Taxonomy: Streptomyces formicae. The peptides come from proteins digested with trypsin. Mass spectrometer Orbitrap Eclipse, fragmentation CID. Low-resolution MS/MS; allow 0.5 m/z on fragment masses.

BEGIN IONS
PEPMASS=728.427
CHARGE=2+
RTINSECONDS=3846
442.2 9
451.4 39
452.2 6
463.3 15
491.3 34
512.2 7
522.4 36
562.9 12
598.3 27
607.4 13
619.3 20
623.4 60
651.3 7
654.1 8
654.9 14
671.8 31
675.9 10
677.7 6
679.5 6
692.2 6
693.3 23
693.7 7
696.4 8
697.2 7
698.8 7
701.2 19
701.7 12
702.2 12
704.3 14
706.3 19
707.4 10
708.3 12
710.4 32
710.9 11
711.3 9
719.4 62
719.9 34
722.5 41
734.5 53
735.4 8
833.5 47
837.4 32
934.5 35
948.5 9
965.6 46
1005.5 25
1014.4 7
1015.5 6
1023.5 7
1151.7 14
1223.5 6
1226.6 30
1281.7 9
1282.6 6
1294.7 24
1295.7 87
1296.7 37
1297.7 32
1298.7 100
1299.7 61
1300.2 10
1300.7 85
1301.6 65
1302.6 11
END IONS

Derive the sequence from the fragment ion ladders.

The precursor ion (m/z 728.427, charge 2+) has a neutral mass of 1454.839 Da.

The y series goes from the C-terminus, and its starting value is water plus a proton (19.018):
y1 451.4: +432.4 = K(+304.21)
y2 522.4: +71.0 = A
y3 623.4: +101.0 = T
y4 722.5: +99.1 = V
y5 837.4: +114.9 = D
y6 965.6: +128.2 = Q
From: last y ion; to: whole peptide (MH+); difference: 490.2 = W with the terminal +304.21

b ions in order from the N-terminus, measured from a proton (1.007):
b1 491.3: +490.3 = W with the terminal +304.21
b2 619.3: +128.0 = Q
b3 734.5: +115.2 = D
b4 833.5: +99.0 = V
b5 934.5: +101.0 = T
b6 1005.5: +71.0 = A
From the final b ion to the full peptide (MH+, water subtracted): 432.3 = K(+304.21)

The match is the peptide [TMTpro]-WQDVTAK[TMTpro]. Its calculated mass is 1454.838 Da.

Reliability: secure, 99%
Peak annotations: 451.4 (y1 +K[TMTpro]), 522.4 (y2 +A), 623.4 (y3 +T), 722.5 (y4 +V), 837.4 (y5 +D), 965.6 (y6 +Q), 491.3 (b1 +[TMTpro]-W), 619.3 (b2 +Q), 734.5 (b3 +D), 833.5 (b4 +V), 934.5 (b5 +T), 1005.5 (b6 +A), 948.5 (y6-17), 463.3 (a1), 706.3 (a3), 719.4 (parent-18^2+), 452.2 (y1 iso1), 735.4 (b3 iso1)